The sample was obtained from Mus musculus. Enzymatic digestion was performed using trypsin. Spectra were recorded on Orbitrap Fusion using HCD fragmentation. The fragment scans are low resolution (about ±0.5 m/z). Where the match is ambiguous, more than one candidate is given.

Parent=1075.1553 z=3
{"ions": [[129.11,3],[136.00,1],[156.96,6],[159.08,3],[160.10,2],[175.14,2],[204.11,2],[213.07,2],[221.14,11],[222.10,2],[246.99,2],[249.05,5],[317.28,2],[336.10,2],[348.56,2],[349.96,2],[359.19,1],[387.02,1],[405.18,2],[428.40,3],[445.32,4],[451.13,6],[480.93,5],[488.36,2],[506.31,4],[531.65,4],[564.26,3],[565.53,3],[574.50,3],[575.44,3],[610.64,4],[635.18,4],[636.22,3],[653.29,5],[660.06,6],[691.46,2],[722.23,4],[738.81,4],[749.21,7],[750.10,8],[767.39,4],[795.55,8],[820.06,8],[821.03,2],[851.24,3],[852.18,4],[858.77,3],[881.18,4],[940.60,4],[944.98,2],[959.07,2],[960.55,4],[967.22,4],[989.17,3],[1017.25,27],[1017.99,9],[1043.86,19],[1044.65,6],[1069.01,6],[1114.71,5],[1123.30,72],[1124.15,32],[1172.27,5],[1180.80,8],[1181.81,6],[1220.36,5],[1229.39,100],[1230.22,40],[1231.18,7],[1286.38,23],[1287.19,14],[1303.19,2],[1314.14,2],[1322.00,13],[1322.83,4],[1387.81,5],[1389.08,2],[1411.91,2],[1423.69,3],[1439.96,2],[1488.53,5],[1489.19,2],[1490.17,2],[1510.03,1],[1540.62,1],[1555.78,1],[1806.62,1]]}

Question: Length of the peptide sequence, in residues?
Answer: 31 residues long.

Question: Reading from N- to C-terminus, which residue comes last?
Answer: Arginine, written R.

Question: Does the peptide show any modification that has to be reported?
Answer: No, none to report.

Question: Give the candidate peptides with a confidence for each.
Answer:
1) TFSDMANPDPDGSQNSLQVASTATSSGEPRR - almost certain

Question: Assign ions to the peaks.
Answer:
| m/z | ion |
|---|---|
| 175.14 | y1 |
| 221.14 | a2 |
| 249.05 | b2 |
| 336.10 | b3 |
| 428.40 | y3 |
| 445.32 | y8++ |
| 451.13 | b4 |
| 480.93 | y9++ |
| 564.26 | b5-H2O |
| 635.18 | b6-H2O |
| 653.29 | b6 |
| 750.10 | b7-NH3 |
| 767.39 | b7 |
| 881.18 | y17++ |
| 960.55 | y9 |
| 1017.25 | y20++ |
| 1123.30 | y22++ |
| 1180.80 | y23++ |
| 1229.39 | y24++ |
| 1286.38 | y25++ |
| 1322.00 | y26++ |

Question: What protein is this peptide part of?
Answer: Membrane-associated phosphatidylinositol transfer protein 1 (Pitpnm1, O35954), residues 632 to 662.

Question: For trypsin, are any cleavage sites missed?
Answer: 1 altogether: after R30.